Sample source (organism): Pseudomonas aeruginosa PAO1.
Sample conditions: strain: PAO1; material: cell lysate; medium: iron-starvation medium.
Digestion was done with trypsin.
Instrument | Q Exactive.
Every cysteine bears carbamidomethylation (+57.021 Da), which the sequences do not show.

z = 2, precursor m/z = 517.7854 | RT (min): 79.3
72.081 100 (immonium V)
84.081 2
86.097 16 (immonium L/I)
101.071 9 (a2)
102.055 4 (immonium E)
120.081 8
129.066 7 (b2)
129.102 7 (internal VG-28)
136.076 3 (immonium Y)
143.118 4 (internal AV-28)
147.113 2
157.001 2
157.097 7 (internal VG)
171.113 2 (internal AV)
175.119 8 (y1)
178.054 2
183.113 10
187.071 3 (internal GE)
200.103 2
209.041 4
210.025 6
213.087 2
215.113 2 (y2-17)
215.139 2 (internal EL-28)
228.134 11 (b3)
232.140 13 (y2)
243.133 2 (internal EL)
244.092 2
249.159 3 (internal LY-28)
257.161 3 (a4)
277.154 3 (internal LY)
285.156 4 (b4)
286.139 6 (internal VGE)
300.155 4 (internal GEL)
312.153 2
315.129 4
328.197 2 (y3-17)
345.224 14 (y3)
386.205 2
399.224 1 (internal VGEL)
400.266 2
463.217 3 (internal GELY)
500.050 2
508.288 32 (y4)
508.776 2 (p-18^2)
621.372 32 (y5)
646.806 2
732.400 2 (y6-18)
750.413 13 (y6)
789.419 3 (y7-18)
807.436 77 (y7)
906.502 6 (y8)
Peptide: GAVGELYIGR
Reliability: 0.99
Other possibilities: none found
Chemical formula: C46H75N13O14
Mass error: +0.6 ppm
Share of listed intensity explained: 88%
Bond coverage: 8 of 9
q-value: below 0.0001
Protein: Pyoverdine synthetase D (pvdD, Q9I182)
Organism: Pseudomonas aeruginosa
Neutral mass: 1033.556 Da
Order taken from the database: G1-A2